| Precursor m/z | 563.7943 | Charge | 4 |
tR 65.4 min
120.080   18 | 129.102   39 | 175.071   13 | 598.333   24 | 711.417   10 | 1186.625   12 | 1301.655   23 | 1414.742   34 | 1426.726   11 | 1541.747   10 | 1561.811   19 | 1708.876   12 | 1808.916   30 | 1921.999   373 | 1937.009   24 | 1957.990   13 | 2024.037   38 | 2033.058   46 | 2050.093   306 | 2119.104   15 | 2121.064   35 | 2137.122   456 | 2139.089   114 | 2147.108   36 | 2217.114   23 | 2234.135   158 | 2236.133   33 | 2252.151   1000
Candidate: DSKGRFFIDRDGFLFRYI (tentative); alternatively DSKGRFFLDRDGFLFRYI (tentative)
Neutral mass: 2251.148 Da
Explained peaks under the best match:
2252.151 p
2137.122 y17
1921.999 y15
2050.093 y16
2033.058 y16-NH3
2121.064 b17
1414.742 y11
598.333 y4
1301.655 y10
1561.811 y12
120.080 immonium F
2119.104 y17-H2O
1957.990 b16
175.071 a2
1708.876 y13
1186.625 y9
711.417 y5
1541.747 b13

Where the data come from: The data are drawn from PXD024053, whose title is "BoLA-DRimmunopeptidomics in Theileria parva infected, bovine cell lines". The sample comes from Bos taurus. The workflow contained no protease digestion step.